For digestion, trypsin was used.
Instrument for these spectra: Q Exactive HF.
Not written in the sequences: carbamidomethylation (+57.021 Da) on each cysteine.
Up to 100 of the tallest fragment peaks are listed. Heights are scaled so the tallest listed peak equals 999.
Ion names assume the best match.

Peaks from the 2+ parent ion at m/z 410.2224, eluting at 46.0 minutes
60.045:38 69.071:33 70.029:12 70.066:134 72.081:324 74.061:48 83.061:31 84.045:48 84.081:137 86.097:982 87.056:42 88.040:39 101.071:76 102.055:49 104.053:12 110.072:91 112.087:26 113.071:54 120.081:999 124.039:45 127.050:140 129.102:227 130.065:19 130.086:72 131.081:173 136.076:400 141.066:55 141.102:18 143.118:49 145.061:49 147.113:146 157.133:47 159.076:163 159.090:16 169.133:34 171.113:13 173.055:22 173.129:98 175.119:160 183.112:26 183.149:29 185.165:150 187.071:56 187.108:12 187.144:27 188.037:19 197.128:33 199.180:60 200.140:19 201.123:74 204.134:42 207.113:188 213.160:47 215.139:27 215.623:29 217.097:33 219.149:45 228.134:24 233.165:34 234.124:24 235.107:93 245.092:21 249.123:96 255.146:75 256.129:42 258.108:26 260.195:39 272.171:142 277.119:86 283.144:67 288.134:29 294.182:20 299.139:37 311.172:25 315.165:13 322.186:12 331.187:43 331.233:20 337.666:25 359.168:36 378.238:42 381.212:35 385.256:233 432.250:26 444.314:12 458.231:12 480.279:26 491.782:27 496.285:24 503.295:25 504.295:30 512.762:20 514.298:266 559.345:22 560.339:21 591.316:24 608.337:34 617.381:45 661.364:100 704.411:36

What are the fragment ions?
175.119 y1+, 272.171 y2+, 385.256 y3+, 514.298 y4+, 661.364 y5+, 331.187 y5++, 159.076 b2+, 255.146 y2-NH3+, 496.285 y4-H2O+, 141.066 b2-H2O+, 288.134 b3-H2O+, 131.081 a2+, 207.113 internal SF-CO, 217.097 internal SF-H2O, 235.107 internal SF, 249.123 internal FE-CO, 277.119 internal FE, 60.045 immonium S, 70.066 immonium P, 84.045 immonium E-H2O, 86.097 immonium L/I, 102.055 immonium E, 112.087 immonium R-NH3, 120.081 immonium F

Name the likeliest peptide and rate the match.
ASFELPR (high)